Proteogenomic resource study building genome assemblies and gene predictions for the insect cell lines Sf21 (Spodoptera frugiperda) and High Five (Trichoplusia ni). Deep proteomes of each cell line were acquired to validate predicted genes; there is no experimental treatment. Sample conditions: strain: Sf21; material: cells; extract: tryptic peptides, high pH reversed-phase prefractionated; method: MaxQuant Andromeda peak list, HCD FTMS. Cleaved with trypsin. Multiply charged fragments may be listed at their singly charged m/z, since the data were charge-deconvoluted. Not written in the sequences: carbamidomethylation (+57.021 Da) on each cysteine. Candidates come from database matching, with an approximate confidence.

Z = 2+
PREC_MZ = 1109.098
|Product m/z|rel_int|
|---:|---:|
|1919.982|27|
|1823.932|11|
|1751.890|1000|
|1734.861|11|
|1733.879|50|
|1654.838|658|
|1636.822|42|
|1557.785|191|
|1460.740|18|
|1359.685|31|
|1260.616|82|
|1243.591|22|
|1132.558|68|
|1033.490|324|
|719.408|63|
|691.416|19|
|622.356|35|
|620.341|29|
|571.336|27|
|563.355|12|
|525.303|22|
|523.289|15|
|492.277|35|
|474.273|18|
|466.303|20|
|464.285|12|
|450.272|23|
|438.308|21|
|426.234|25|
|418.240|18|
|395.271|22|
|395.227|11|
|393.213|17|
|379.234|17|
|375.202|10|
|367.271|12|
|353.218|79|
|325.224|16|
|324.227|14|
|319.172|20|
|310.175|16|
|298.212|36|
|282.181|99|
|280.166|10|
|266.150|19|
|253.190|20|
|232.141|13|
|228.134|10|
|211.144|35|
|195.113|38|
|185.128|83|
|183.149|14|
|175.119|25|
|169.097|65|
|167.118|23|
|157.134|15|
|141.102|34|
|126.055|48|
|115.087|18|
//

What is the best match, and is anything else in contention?
LALPAPPPTVQVPNTSSEVSGR 0.99

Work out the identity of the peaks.
y17: 1751.89
y16: 1654.84
y10: 1033.49
y15: 1557.79
int(ALP): 282.18
b2: 185.13
y12: 1260.62
int(ALPA): 353.22
y11: 1132.56
int(PA): 169.10
y17-H2O: 1733.88
y16-H2O: 1636.82
int(PP): 195.11
b3: 298.21
int(LP): 211.14
int(PPPTV): 492.28
int(PPTVQV): 622.36
int(PA-CO): 141.10
y13: 1359.69
int(PPPTVQ): 620.34
y19: 1919.98
int(PTVQ): 426.23
y1: 175.12
b2-H2O: 167.12
y12-NH3: 1243.59
int(PTVQV): 525.30
a5: 438.31
b5: 466.30
y3: 319.17
int(PAP): 266.15
y14: 1460.74
y4: 418.24
int(LPAP): 379.23
int(PPPT): 393.21
a2: 157.13
int(PPTVQ): 523.29
int(LP-CO): 183.15
y2: 232.14
b6: 563.36
y17-NH3: 1734.86
int(PPTV): 395.23
int(VQ): 228.13